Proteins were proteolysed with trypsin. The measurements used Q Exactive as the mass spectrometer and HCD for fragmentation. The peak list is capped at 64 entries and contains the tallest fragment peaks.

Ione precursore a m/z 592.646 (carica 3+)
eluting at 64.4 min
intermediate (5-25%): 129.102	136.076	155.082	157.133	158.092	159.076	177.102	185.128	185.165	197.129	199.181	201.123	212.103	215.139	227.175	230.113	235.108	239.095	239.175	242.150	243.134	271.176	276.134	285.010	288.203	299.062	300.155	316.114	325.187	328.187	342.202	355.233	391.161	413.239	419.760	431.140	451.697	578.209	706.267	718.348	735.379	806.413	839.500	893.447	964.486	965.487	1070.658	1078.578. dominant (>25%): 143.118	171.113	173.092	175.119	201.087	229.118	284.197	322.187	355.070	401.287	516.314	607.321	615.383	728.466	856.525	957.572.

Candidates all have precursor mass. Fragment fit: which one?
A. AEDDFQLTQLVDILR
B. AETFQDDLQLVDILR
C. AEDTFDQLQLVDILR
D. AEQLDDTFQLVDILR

The answer is A. Totals of matched b and y ions: 14 for A, 8 for B, 9 for C and 8 for D.

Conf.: 0.99
Assignments: 615.38 y5; 516.31 y4; 401.29 y3; 728.47 y6; 175.12 y1; 173.09 a2; 201.09 b2; 856.53 y7; 957.57 y8; 229.12 int DI; 276.13 int FQ; 230.11 int TQ; 839.50 y7-NH3; 215.14 int LT; 706.27 b6; 288.20 y2; 197.13 int LT-H2O; 201.12 int DI-CO; 342.20 int DIL; 431.14 b4; 578.21 b5; 419.76 y7-H2O(2+); 328.19 int LVD; 242.15 int QL; 158.09 y1-NH3; 212.10 int TQ-H2O; 227.18 int IL; 199.18 int IL-CO; 271.18 y2-NH3; 1070.66 y9; 391.16 int DFQ; 316.11 b3